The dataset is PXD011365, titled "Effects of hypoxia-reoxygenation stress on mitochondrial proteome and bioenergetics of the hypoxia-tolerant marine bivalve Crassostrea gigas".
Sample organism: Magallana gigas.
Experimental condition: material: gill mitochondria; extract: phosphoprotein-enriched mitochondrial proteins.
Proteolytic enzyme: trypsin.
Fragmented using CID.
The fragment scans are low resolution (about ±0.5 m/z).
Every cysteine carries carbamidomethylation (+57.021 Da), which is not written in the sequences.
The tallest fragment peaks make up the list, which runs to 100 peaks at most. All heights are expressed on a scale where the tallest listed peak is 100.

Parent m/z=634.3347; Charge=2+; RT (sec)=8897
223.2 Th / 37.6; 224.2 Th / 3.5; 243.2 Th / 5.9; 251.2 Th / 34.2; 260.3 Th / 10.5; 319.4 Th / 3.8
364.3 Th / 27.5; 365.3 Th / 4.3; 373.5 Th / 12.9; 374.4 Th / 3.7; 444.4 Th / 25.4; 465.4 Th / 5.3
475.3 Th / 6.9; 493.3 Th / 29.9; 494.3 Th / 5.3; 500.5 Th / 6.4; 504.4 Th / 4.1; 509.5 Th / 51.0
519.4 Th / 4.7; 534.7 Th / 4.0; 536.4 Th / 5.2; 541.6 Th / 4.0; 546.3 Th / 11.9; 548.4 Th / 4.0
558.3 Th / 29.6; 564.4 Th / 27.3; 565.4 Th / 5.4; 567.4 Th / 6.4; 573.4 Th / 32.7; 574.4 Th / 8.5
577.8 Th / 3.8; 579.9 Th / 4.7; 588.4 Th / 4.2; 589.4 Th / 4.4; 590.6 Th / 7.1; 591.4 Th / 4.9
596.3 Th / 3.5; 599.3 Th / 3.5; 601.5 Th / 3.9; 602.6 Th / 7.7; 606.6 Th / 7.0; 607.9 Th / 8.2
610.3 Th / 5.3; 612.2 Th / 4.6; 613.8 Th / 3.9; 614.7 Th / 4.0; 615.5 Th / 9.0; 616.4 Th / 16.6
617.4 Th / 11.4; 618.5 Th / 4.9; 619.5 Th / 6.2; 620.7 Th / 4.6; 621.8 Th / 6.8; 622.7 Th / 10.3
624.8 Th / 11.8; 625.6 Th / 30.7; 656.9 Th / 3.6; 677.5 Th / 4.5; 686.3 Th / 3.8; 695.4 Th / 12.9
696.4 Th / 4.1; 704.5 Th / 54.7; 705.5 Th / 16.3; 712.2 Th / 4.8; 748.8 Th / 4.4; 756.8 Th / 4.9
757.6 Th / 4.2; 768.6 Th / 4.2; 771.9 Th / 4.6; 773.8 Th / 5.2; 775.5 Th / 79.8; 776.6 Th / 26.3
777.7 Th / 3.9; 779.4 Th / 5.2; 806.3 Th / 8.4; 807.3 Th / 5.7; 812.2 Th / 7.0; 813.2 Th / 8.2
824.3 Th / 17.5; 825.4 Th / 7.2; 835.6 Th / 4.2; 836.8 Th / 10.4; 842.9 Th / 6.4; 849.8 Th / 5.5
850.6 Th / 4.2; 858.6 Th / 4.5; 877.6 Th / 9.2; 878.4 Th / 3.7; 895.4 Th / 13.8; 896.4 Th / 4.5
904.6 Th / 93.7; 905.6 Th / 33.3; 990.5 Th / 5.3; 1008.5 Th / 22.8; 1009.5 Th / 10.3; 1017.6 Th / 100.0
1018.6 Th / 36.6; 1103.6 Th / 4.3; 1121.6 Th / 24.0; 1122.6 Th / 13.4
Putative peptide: SYLEAMEALLK
Confidence: very high, 99%
Close rivals: none
PTMs: none | Chemical formula: C57H94N12O18S | Calculated monoisotopic mass: 1266.6530 Da | Error: +1.5 ppm | Bond coverage: 9 of 10 | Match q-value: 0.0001 | Order not shown by the fragments: S1-Y2
Assigned peaks: 223.2 -> a2 | 251.2 -> b2 | 260.3 -> y2 | 364.3 -> b3 | 365.3 -> b3 isotope | 373.5 -> y3 | 374.4 -> y3 isotope | 444.4 -> y4 | 465.4 -> a4 | 475.3 -> b4-H2O | 493.3 -> b4 | 494.3 -> b4 isotope | 509.5 -> y9(2+) | 546.3 -> b5-H2O | 564.4 -> b5 | 565.4 -> b5 isotope | 573.4 -> y5 | 574.4 -> y5 isotope | 625.6 -> precursor-H2O(2+) | 695.4 -> b6 | 696.4 -> b6 isotope | 704.5 -> y6 | 705.5 -> y6 isotope | 775.5 -> y7 | 776.6 -> y7 isotope | 824.3 -> b7 | 825.4 -> b7 isotope | 895.4 -> b8 | 896.4 -> b8 isotope | 904.6 -> y8 | 905.6 -> y8 isotope | 990.5 -> b9-H2O | 1008.5 -> b9 | 1009.5 -> b9 isotope | 1017.6 -> y9 | 1018.6 -> y9 isotope | 1103.6 -> b10-H2O | 1121.6 -> b10 | 1122.6 -> b10 isotope